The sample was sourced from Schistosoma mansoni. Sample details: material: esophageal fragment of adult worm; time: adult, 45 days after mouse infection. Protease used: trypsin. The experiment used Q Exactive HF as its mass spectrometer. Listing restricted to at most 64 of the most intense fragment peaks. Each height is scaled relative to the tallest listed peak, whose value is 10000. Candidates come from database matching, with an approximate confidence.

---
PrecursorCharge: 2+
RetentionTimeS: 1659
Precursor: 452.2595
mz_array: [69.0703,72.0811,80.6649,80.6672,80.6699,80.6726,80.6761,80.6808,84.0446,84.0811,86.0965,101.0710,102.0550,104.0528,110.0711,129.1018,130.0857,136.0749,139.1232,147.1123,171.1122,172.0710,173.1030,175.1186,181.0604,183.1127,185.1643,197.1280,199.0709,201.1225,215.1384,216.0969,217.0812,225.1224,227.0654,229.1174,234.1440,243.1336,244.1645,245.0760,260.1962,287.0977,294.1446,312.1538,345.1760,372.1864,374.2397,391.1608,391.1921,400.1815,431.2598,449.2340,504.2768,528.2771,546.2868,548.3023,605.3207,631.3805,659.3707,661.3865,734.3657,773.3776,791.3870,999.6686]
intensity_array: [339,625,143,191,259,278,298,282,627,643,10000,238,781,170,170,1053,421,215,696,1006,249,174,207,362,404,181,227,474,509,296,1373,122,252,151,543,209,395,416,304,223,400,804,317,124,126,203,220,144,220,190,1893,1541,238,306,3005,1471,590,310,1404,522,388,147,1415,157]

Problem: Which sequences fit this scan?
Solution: ELIVSQSK, probability 0.99

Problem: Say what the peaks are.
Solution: 72.08 [imm. V], 84.04 [imm. E-H2O], 84.08 [imm. K-NH3], 86.10 [imm. L/I], 101.07 [imm. Q], 102.06 [a1], 129.10 [y1-H2O], 130.09 [y1-NH3], 147.11 [y1], 215.14 [a2], 216.10 [internal SQ], 225.12 [y4++], 234.14 [y2], 243.13 [b2], 345.18 [y3-NH3], 449.23 [y4], 548.30 [y5], 661.39 [y6]
Likely also present: EDLDGNIK/2 at m/z 452.22, with 245.08 [b2], 260.20 [y2], 374.24 [y3], 431.26 [y4], 546.29 [y5], 659.37 [y6]